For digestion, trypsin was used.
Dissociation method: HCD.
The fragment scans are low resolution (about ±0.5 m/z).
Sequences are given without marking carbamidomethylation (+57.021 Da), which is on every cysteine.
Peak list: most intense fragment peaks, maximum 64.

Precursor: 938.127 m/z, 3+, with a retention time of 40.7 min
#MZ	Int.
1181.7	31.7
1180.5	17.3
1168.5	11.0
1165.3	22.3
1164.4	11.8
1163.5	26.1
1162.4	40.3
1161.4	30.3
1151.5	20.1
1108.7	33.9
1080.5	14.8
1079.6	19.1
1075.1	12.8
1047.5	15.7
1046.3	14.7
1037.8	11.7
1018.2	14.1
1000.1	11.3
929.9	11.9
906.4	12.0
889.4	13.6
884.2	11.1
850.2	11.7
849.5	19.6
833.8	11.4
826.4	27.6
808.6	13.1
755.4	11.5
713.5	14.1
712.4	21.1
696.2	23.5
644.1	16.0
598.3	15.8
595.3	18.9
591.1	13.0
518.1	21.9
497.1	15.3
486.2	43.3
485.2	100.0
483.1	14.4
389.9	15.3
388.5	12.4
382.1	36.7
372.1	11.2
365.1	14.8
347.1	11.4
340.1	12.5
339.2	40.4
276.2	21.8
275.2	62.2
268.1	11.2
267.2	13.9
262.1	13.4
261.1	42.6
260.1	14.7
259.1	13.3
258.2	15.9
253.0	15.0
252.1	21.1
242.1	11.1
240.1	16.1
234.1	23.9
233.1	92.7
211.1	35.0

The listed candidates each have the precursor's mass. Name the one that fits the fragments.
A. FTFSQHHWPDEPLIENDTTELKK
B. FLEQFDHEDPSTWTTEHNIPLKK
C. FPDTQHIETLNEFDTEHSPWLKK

B. b and y ions matched to peaks: 8 for A, 17 for B and 3 for C.

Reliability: 99%
Fragment assignments:
233.1 → a2
261.1 → b2
275.2 → y2
372.1 → b3-H2O
485.2 → y4
486.2 → y4 13C
598.3 → y5
712.4 → y6
826.4 → y14++
849.5 → y7
884.2 → y15++
1079.6 → y9
1080.5 → y9 13C
1161.4 → b9
1180.5 → y10